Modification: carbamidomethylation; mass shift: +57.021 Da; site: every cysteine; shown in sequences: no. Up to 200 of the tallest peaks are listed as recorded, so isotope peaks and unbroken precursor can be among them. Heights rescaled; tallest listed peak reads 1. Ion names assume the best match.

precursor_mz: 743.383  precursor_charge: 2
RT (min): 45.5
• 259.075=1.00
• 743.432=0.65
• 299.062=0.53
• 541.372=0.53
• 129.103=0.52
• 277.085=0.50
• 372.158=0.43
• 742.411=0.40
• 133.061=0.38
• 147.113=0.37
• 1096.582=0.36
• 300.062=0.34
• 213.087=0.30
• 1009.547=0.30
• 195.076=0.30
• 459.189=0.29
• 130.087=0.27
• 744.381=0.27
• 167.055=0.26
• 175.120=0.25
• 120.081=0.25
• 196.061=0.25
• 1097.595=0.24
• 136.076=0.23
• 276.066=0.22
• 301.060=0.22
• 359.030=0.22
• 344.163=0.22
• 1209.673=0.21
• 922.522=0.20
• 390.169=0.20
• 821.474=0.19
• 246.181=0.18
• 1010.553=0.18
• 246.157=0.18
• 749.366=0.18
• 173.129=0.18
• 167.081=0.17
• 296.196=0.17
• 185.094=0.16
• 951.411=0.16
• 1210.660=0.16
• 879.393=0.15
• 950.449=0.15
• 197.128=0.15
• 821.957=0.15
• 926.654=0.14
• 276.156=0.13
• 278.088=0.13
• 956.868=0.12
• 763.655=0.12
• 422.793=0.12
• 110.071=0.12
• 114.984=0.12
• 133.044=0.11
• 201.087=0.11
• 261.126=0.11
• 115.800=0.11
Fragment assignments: no ion series assigned
Hits: unidentified
Neutral mass: 1484.751 Da

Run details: Sample organism: Mus musculus. Recorded for this sample: material: brain tryptic digest; dose: 100 ng peptide injected. Proteolytic enzyme: trypsin. Mass spectrometer: Q Exactive. Fragmentation method: HCD.